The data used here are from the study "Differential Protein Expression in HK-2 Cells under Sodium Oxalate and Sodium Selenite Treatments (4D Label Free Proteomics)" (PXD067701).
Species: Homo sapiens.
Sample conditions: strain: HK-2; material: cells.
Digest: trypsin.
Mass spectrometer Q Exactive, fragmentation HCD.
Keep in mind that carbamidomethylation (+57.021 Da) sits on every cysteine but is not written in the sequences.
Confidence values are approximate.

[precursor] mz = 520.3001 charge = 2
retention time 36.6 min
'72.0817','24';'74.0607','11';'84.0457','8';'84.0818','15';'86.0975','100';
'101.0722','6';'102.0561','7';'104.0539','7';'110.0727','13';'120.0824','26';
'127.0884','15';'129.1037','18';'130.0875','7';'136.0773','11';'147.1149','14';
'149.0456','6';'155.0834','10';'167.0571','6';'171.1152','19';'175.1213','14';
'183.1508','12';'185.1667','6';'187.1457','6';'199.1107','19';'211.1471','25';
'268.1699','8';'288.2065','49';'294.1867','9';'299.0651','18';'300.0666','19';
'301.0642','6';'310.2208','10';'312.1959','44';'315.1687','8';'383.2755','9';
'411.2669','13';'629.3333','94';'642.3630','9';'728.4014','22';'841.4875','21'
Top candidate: TPLVPEDLR [firm, 99%]
Chemical formula: C46H78N12O15 | Monoisotopic mass: 1038.5710 Da | Mass error: +14.1 ppm | Source protein: Double-strand-break repair protein rad21 homolog (RAD21, O60216) | Protein positions: 394-402 | Organism: Homo sapiens | Specificity: one end was not made by the enzyme
Explained peaks: 72.0817 -> imm. V, 74.0607 -> a1, 84.0457 -> imm. E-18, 86.0975 -> imm. L/I, 102.0561 -> imm. E, 171.1152 -> a2, 175.1213 -> y1, 183.1508 -> internal PL-28, 199.1107 -> b2, 211.1471 -> internal PL, 288.2065 -> y2, 294.1867 -> b3-18, 312.1959 -> b3, 315.1687 -> y5^2, 411.2669 -> b4, 629.3333 -> y5, 728.4014 -> y6, 841.4875 -> y7